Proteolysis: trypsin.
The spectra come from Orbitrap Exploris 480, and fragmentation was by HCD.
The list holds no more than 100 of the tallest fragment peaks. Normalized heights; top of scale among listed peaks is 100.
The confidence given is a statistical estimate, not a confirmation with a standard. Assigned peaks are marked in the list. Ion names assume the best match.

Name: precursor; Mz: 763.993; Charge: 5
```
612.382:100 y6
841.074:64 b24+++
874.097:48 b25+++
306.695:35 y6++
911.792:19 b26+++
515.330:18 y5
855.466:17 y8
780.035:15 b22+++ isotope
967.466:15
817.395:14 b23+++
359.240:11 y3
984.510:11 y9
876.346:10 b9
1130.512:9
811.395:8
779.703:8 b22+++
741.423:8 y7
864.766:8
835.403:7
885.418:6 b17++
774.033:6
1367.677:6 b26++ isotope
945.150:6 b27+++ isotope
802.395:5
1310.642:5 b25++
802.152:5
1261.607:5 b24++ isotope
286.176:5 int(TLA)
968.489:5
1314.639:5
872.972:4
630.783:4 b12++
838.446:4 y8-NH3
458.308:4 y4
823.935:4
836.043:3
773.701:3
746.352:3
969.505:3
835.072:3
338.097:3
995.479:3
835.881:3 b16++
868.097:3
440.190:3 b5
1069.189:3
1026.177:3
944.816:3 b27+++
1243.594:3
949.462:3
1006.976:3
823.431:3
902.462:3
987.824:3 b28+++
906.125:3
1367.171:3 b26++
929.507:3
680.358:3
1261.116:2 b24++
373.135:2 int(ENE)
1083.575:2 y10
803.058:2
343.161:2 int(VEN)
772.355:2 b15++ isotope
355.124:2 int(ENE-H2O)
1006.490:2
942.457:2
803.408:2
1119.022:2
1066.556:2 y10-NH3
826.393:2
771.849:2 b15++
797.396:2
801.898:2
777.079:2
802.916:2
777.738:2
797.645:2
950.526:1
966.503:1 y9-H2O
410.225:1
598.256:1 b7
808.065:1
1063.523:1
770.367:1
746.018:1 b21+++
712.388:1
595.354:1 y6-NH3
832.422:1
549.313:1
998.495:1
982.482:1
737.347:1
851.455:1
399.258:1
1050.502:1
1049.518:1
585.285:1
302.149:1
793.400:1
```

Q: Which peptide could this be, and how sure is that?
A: GASSHSAYDLRDPNAQVIESHTLAVLVENEPGVLAR [0.99]

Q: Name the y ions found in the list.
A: y3, y4, y5, y6, y7, y8, y9 and y10.

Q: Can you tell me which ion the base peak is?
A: m/z: 612.382 | Ion: y6 | Description: the last 6 residues (PGVLAR), charge 1+

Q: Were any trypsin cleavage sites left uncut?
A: Yes, 1: after R11.

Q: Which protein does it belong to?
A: Acetolactate synthase small subunit (Pden_2170, A1B418), residues 9 to 44.